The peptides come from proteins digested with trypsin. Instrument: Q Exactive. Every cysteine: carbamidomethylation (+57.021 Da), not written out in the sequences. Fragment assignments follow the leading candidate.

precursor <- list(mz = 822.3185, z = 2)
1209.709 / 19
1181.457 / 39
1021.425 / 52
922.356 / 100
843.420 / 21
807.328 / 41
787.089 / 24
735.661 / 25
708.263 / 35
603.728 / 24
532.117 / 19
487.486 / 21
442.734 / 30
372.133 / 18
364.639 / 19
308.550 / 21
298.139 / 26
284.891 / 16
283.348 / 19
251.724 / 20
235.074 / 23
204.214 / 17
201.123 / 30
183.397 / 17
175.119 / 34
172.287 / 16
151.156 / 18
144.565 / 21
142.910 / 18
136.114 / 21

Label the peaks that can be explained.
175.119	y1 +R
708.263	y5
807.328	y6 +V
922.356	y7 +D
1021.425	y8 +V
1181.457	y9 +C
298.139	b3-H2O
201.123	a2
235.074	int. SM[Oxidation]

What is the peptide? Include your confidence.
  DLSM[Oxidation]CVDVDECER (0.99)

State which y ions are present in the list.
y1, y5, y6, y7, y8 and y9.

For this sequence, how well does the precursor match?
The deviation from the calculated m/z of 822.3209 is -3.0 ppm.

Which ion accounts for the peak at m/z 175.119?
The signal at m/z 175.119 is annotated y1: the last residue (R), charge 1+.